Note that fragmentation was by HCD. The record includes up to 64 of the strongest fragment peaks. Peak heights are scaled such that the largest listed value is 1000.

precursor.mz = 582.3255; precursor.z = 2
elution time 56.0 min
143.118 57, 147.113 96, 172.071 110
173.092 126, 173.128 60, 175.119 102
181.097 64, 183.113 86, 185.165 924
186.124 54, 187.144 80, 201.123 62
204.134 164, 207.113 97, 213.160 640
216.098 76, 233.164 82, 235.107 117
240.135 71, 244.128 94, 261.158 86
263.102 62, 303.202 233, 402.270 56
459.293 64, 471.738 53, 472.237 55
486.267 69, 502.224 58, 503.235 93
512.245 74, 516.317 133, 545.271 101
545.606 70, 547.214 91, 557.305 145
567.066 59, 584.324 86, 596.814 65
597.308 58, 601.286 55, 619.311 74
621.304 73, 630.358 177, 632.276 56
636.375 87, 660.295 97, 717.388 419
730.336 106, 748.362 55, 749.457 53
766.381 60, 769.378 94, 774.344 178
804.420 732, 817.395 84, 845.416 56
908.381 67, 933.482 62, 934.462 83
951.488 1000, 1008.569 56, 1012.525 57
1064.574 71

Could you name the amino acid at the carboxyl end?
Glycine, symbol G.

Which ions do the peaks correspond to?
- 172.07: internal-NG
- 185.17: a2
- 186.12: y2-18
- 204.13: y2
- 207.11: internal-FS-28
- 213.16: b2
- 233.16: internal-LF-28
- 235.11: internal-FS
- 261.16: internal-LF
- 303.20: y3
- 402.27: y4
- 459.29: y5
- 516.32: y6
- 630.36: y7
- 717.39: y8
- 804.42: y9
- 933.48: y10-18
- 934.46: y10-17
- 951.49: y10
- 1064.57: y11

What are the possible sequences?
VLFSSNGGVVKG, very high

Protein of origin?
Polypyrimidine tract-binding protein 1 (PTBP1, P26599), residues 498 to 509.

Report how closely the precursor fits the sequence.
Using the theoretical m/z of 582.3246, one obtains an error of +1.6 ppm.

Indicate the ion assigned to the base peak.
The signal at m/z 951.488 is annotated y10: the last 10 residues (FSSNGGVVKG), charge 1+.

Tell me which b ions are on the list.
b2.